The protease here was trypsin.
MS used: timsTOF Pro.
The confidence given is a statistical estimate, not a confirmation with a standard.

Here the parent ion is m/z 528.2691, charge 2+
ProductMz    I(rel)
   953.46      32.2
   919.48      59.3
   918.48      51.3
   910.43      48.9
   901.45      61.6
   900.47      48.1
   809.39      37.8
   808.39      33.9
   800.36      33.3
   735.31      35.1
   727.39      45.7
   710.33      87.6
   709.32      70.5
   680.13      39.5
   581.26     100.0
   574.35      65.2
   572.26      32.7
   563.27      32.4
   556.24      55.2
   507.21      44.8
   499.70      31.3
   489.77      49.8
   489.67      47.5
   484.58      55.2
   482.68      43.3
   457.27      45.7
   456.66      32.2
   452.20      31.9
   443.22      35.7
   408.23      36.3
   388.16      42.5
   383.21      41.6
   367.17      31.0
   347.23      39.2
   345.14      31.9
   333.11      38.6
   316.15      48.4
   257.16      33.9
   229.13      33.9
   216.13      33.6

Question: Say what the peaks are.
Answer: [(347.23, "y(3) +VTK"), (574.35, "y(5) +VQ"), (918.48, "y(8) +QTD"), (367.17, "b(3) +HQT"), (581.26, "b(5) +DV"), (709.32, "b(6) +Q"), (808.39, "b(7) +V"), (457.27, "y(4)-H2O"), (900.47, "y(8)-H2O"), (901.45, "y(8)-NH3"), (316.15, "internal TDV"), (345.14, "internal QTD"), (919.48, "y(8)+i")]

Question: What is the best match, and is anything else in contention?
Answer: HQTDVQVTK [0.98]

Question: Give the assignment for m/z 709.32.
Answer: Peak m/z 709.32 -> b(6): the first 6 residues (HQTDVQ), charge 1+.

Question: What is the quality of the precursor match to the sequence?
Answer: A theoretical m/z of 528.2776 puts the error at -16.2 ppm.